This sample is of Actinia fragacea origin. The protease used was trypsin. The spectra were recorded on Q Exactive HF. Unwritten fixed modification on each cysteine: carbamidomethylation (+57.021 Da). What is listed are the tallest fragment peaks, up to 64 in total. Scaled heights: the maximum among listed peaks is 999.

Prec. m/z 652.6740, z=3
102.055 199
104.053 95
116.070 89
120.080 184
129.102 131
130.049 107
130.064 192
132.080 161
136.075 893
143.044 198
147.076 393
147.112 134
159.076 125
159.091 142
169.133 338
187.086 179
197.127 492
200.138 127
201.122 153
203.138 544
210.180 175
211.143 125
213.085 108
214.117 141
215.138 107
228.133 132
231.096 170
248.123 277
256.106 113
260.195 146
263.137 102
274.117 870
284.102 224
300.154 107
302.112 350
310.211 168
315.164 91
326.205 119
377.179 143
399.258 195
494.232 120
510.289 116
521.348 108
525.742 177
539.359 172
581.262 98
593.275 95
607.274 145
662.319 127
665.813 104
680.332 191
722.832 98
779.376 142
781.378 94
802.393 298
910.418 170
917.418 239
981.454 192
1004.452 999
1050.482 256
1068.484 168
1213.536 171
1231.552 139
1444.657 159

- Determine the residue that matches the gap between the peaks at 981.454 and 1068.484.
  The gap equals 87.030 and corresponds to serine (S), which has a residue mass of 87.032.

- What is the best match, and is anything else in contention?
  IDHQSVTEASYVNIPVIA, firm, 99%

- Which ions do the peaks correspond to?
  203.138: y2 | 399.258: y4 | 494.232: b4 | 581.262: b5 | 680.332: b6 | 781.378: b7 | 910.418: b8 | 981.454: b9 | 1068.484: b10 | 1231.552: b11 | 665.813: b12^2 | 1444.657: b13 | 722.832: b13^2 | 779.376: b14^2 | 662.319: b6-18 | 1050.482: b10-18 | 525.742: b10-18^2 | 1213.536: b11-18 | 607.274: b11-18^2 | 201.122: a2 | 310.211: int IPV | 315.164: int QSV | 377.179: int YVN | 102.055: imm(E) | 136.075: imm(Y)

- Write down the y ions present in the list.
  y2 and y4.

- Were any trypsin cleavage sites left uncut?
  None were missed.